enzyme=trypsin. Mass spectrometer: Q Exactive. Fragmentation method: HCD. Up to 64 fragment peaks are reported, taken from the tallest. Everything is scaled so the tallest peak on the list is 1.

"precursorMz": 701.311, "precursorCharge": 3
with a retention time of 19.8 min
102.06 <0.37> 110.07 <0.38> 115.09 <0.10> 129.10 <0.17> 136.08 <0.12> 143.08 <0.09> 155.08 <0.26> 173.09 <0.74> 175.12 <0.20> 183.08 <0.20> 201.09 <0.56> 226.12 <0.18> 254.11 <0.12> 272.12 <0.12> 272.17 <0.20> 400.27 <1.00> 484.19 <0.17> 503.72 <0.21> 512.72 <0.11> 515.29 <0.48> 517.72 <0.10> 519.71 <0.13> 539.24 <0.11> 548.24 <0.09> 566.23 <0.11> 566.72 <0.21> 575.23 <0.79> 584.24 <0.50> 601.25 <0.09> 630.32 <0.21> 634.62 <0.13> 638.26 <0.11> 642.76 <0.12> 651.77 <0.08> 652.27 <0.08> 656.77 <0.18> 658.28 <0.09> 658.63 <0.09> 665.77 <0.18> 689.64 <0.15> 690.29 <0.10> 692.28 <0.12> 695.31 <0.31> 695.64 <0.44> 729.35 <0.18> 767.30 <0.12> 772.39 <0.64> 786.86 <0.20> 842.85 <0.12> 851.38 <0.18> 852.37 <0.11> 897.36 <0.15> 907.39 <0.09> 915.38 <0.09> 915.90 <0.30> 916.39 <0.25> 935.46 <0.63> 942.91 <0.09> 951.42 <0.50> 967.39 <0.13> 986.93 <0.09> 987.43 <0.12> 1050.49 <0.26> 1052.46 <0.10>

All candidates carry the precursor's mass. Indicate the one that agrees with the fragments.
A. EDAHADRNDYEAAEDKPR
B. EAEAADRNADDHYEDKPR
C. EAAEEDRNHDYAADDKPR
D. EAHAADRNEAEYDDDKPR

C, which is EAAEEDRNHDYAADDKPR. A count of matched b and y ions gives 5 for A, 8 for B, 19 for C and 8 for D.

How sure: confident, 99%
Assignments: {"y3": 400.27, "b10-H2O++": 575.23, "a2": 173.09, "y7": 772.39, "y8": 935.46, "b2": 201.09, "y16++": 951.42, "b10++": 584.24, "y4": 515.29, "p-NH3+++": 695.64, "imm. H": 110.07, "a1": 102.06, "p-H2O+++": 695.31, "y15++": 915.90, "y9": 1050.49, "y5": 630.32, "y2": 272.17, "b2-H2O": 183.08, "y1": 175.12, "y13++": 786.86, "b11++": 665.77, "b11-H2O++": 656.77, "y14++": 851.38, "y12++": 729.35, "b8-H2O": 897.36, "y16+++": 634.62, "imm. Y": 136.08, "b3-H2O": 254.11, "y17++ isotope": 987.43, "b3": 272.12, "b12-H2O++": 692.28, "b9-H2O++": 517.72, "internal-AA-CO": 115.09, "b8": 915.38, "y16-NH3++": 942.91, "y17++": 986.93, "internal-AA": 143.08, "y15-NH3++": 907.39}